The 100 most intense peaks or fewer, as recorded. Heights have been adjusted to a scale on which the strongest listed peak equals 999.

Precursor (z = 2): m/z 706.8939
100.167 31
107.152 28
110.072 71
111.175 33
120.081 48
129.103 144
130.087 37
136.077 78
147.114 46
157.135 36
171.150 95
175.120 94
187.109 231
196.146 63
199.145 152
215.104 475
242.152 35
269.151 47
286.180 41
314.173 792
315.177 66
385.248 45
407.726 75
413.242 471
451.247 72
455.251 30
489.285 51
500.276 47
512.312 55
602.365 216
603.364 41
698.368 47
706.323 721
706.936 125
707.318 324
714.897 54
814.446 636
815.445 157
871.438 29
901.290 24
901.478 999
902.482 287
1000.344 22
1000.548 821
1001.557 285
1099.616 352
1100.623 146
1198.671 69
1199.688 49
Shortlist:
- DVVVVSPDLGGVTR (firm)
PTMs: none; Chemical formula: C61H105N17O21; Monoisotopic mass: 1411.7671 Da; Precursor error: +4.4 ppm; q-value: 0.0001; Observed mass: 1411.773 Da; Order not shown by the fragments: D1-V2, P7-D8, G10-T13
Assigned peaks:
y1+ 175.120
y5+ 489.285
y6+ 602.365
y8+ 814.446
y8++ 407.726
y9+ 901.478
y9++ 451.247
y10+ 1000.548
y11+ 1099.616
b2+ 215.104
b3+ 314.173
b4+ 413.242
b5+ 512.312
a2+ 187.109
a3+ 286.180
a4+ 385.248
internal VV-CO 171.150
internal VV 199.145
b3+ isotope 315.177
y6+ isotope 603.364
y8+ isotope 815.445
y9+ isotope 902.482
y10+ isotope 1001.557
y11+ isotope 1100.623

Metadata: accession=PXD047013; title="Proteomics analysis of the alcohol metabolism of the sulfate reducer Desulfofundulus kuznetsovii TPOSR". The sample is from Desulfofundulus sp. TPOSR. The sample: strain: TPOSR (DSM 110707); genome: GCF_011393055.1; material: cells; treatment: lactate (20 mM) as electron donor; time: mid-exponential phase. Cleavage enzyme: trypsin. The fragmentation method was HCD, and the measurements were made on Orbitrap Exploris 480.